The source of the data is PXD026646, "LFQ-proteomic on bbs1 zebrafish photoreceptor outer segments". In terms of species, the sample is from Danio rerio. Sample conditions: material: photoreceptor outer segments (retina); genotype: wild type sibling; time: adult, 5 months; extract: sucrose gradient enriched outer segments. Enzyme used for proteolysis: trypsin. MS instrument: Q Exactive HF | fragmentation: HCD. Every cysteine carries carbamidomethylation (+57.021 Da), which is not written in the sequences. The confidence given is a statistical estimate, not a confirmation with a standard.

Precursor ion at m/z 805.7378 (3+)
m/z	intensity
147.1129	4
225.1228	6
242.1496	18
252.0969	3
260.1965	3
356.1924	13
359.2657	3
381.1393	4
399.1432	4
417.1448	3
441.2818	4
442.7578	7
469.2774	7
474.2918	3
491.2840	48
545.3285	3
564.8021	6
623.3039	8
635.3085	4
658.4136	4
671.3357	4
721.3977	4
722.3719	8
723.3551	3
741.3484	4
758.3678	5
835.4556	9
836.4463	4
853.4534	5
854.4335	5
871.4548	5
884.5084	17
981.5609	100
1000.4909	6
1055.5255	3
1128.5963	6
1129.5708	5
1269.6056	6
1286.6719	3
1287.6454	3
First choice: LQNLSDSIEEGTM[Oxidation]PPELADVIK [99%]
Chemical formula: C103H171N25O39S
Precursor error: +1.2 ppm
Matched intensity: 81%
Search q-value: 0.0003
From protein: Guanine nucleotide-binding protein G(T) subunit alpha-2 isoform X1 (gnat2, A0AC58G638)
Position in protein: 107-128
Protein's organism: Danio rerio
Neutral mass: 2414.192 Da
Order taken from the database: L1-Q2, S5-D6, G11-T12, P15-E16
Peak identities: {"y1": 147.11, "y2": 260.20, "y3": 359.27, "y4": 474.29, "y5": 545.33, "y6": 658.41, "y8": 884.51, "y8^2": 442.76, "y9": 981.56, "y9^2": 491.28, "y10": 1128.60, "y10^2": 564.80, "y12": 1286.67, "b2": 242.15, "b3": 356.19, "b4": 469.28, "b6": 671.34, "b7": 758.37, "b8": 871.45, "b9": 1000.49, "b2-NH3": 225.12, "b7-NH3": 741.35, "b12-H2O": 1269.61, "a4": 441.28, "internal-PPELAD": 623.30}